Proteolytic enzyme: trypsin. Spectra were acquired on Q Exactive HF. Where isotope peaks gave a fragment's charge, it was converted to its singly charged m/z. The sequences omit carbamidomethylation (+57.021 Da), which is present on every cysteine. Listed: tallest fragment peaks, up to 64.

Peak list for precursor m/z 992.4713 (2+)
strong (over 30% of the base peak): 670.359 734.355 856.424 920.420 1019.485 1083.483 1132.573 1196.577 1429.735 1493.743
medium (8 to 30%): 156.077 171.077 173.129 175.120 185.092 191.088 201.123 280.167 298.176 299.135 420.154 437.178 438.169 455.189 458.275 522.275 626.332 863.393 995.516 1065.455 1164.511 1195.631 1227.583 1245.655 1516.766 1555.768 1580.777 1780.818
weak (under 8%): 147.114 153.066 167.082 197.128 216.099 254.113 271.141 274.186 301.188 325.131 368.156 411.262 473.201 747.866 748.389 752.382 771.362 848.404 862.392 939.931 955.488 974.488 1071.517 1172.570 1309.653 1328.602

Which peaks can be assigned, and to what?
175.120 (y1 +R), 274.186 (y2 +V), 522.275 (y4 +M(+15.99)T), 734.355 (y6 +PD), 863.393 (y7 +E), 920.420 (y8 +G), 1083.483 (y9 +Y), 1196.577 (y10 +L), 1309.653 (y11 +L), 1493.743 (y13 +PS), 1580.777 (y14 +S), 216.099 (b3 +AGS), 458.275 (y4-CH4SO), 670.359 (y6-CH4SO), 856.424 (y8-CH4SO), 1019.485 (y9-CH4SO), 1132.573 (y10-CH4SO), 1245.655 (y11-CH4SO), 1429.735 (y13-CH4SO), 1516.766 (y14-CH4SO), 299.135 (b4-H2O), 473.201 (b6-H2O), 280.167 (int PSL-H2O), 298.176 (int PSL), 411.262 (int PSLL)

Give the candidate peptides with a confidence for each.
AGSTSSPSLLYGEPDM(+15.99)TVR
Probability correct: 99%
Other candidates: none found

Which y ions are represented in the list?
y1, y2, y4, y6, y7, y8, y9, y10, y11, y13 and y14.

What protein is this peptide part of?
Ribonuclease E (rne, A0ABY3Z6B9), residues 795 to 813.

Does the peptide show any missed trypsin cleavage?
Zero missed sites.